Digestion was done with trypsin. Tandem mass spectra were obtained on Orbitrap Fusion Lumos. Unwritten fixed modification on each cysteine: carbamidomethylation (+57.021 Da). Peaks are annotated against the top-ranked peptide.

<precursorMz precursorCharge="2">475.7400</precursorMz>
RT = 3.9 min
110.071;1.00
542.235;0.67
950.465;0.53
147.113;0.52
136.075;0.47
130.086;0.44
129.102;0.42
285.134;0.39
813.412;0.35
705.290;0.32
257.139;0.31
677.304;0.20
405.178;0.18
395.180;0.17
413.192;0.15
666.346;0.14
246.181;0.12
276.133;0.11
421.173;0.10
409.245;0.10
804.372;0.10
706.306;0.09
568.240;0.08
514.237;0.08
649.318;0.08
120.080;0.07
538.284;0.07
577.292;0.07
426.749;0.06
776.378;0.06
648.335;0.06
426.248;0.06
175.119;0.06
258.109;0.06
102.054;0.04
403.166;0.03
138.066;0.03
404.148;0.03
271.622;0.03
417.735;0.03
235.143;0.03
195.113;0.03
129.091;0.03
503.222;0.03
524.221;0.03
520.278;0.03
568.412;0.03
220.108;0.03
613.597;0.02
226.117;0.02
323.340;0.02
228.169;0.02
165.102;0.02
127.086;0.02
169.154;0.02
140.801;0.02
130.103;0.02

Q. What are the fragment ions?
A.
y1 +K: 147.113
y2 +V: 246.181
y3 +Y: 409.245
y4 +E: 538.284
y5 +Q: 666.346
y6 +F: 813.412
b2 +HF: 285.134
b3 +Q: 413.192
b4 +E: 542.235
b4^2: 271.622
b6 +YV: 804.372
y1-18: 129.102
y1-17: 130.086
y2-18: 228.169
y4-18: 520.278
y5-18: 648.335
y5-17: 649.318
b3-18: 395.180
b4-18: 524.221
a2: 257.139
a4: 514.237
p: 950.465
int. QE: 258.109
int. FQ: 276.133
int. FQE: 405.178
int. QEY: 421.173
int. FQEY: 568.240
Imm-E: 102.054
Imm-H: 110.071
Imm-F: 120.080
Imm-Y: 136.075
y1-18 M+1: 130.103

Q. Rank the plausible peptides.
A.
- HFQEYVK - very strong